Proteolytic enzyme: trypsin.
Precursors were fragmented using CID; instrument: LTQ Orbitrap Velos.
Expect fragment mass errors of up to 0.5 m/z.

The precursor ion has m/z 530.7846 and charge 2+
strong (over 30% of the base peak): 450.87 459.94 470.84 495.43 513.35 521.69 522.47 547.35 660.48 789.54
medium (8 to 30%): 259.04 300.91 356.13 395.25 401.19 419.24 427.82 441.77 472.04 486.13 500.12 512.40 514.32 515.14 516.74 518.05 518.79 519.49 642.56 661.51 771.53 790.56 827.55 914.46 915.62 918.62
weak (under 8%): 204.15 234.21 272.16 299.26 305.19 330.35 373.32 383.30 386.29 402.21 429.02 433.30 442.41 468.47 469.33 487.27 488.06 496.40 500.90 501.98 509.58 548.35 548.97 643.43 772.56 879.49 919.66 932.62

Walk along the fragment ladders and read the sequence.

The precursor ion at m/z 530.7846 carries charge 2+, so its neutral mass is 1059.555 Da.

In the y series, reading runs from the C-terminus and begins at water plus a proton (19.018):
y2 234.21: +215.19 = a gap (could be K/Q + S, or N + T, in either order)
y3 305.19: +70.98 = A
y4 419.24: +114.05 = N
y5 547.35: +128.11 = K/Q
y6 660.48: +113.13 = L/I
y7 789.54: +129.06 = E
y8 918.62: +129.08 = E
Spacing between the final y ion and MH+: 141.94 = perhaps A + A

b ions, from the N-terminus, starting at a proton (1.007):
b ion 272.16: +271.15 = a gap (could be D + R, in either order)
b ion 401.19: +129.03 = E
b ion 514.32: +113.13 = L/I
b ion 827.55: +313.23 = an unassigned stretch
b ion 914.46: +86.91 = S
Delta (MH+ - H2O - last b): 128.09 = K/Q

Together the steps give <141.94>EEL(K/Q)NAS(K/Q), with each open stretch written as its mass. Each L may be isoleucine.

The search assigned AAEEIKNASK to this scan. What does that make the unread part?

141.94: AA, 142.074 by calculation
Its calculated mass is 1059.556 Da, and the precursor gives 1059.555.

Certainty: 0.99
Assignments:
234.21 y2
272.16 b3
305.19 y3
373.32 a4
383.30 b4-18
395.25 y7^2
401.19 b4
419.24 y4
459.94 y8^2
495.43 y9^2
514.32 b5
521.69 precursor-18^2
547.35 y5
548.35 y5 13C
642.56 b6 or y6-18
660.48 y6
661.51 y6 13C
771.53 y7-18
789.54 y7
790.56 y7 13C
827.55 b8
914.46 b9
915.62 b9 13C
918.62 y8
919.66 y8 13C